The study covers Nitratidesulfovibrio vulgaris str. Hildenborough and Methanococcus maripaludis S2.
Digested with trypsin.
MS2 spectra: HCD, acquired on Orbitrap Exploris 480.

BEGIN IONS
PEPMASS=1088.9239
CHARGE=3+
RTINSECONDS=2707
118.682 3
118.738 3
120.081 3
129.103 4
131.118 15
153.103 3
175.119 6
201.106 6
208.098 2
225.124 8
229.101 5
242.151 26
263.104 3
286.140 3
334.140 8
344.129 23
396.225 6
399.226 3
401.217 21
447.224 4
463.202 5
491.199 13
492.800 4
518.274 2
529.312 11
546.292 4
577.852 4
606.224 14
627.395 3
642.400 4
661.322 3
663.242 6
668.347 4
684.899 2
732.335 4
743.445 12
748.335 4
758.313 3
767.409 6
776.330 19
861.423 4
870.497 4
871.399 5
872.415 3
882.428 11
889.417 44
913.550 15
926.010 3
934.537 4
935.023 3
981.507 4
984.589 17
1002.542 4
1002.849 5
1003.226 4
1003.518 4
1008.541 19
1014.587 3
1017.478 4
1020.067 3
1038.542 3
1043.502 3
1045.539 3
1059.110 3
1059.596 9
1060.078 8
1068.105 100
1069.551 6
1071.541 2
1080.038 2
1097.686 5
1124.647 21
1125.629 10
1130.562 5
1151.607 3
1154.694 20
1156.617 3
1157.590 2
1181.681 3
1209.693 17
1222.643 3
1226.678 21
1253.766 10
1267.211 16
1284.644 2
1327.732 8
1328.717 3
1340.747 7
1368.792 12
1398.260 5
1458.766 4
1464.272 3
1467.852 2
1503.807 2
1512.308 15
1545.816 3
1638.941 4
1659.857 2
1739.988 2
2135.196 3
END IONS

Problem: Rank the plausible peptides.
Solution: LQPMDFN[Deamidated]GIIPGLQTGNVDVGIAGITIKPER - firm

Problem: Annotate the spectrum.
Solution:
  175.119 y(1)
  401.217 y(3)
  529.312 y(4)
  642.400 y(5)
  743.445 y(6)
  913.550 y(8)
  984.589 y(9)
  492.800 y(9)++
  1097.686 y(10)
  1154.694 y(11)
  577.852 y(11)++
  1253.766 y(12)
  627.395 y(12)++
  1368.792 y(13)
  684.899 y(13)++
  1467.852 y(14)
  1638.941 y(16)
  1739.988 y(17)
  870.497 y(17)++
  2135.196 y(21)
  1068.105 y(21)++
  1124.647 y(22)++
  1209.693 y(24)++
  1267.211 y(25)++
  1340.747 y(26)++
  1398.260 y(27)++
  1512.308 y(29)++
  1008.541 y(29)+++
  242.151 b(2)
  732.335 b(6)
  1017.478 b(9)
  1130.562 b(10)
  1284.644 b(12)
  1545.816 b(30)++
  926.010 y(18)-NH3++
  1059.110 y(21)-H2O++
  1059.596 y(21)-NH3++
  1503.807 y(29)-NH3++
  225.124 b(2)-NH3
  201.106 internal-PM-CO
  229.101 internal-PM
  263.104 internal-DF
  286.140 internal-N[Deamidated]GI
  344.129 internal-PMD
  396.225 internal-PGLQ
  399.226 internal-N[Deamidated]GII
  491.199 internal-PMDF
  606.224 internal-PMDFN[Deamidated]
  120.081 F immonium